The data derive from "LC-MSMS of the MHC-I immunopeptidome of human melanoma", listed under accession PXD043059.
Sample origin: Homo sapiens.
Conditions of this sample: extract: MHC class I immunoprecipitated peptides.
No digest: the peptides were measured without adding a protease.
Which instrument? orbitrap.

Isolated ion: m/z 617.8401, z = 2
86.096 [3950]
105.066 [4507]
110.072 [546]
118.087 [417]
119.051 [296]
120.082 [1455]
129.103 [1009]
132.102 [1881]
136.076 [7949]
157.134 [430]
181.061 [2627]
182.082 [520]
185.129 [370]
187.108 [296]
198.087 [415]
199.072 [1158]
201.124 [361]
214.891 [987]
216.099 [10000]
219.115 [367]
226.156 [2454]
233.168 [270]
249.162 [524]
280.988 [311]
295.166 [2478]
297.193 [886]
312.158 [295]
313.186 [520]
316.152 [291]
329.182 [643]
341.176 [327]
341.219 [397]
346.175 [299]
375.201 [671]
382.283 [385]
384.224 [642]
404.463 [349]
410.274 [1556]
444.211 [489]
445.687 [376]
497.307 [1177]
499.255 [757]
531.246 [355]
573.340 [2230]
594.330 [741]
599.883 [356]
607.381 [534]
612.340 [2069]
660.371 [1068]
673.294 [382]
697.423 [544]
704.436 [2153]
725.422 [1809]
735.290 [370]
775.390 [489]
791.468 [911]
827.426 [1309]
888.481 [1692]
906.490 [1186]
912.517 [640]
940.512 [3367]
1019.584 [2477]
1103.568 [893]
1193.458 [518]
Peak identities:
216.099,b2
136.076,immonium Y
86.096,immonium L/I
940.512,b9
295.166,y2
1019.584,y9
226.156,internal PK
573.340,internal PKALY
704.436,y6
132.102,y1
888.481,y8-H2O
410.274,internal PKAL
827.426,b8
906.490,y8
199.072,b2-NH3
791.468,y7
1103.568,b10
297.193,internal PKA
329.182,b3
384.224,internal SPKA
912.517,a9
607.381,y5
313.186,internal SPK
444.211,b4
157.134,internal AL-CO
198.087,b2-H2O
185.129,internal AL
531.246,b5
312.158,b3-NH3
316.152,internal LDS
Proposed peptide: SQLDSPKALYL, probability 99%
Formula: C56H91N13O18 | Theoretical neutral mass: 1233.6605 Da | Mass error: +4.2 ppm | Share of listed intensity explained: 66% | Cleavages seen: 8 of 10 | Neutral mass: 1233.666 Da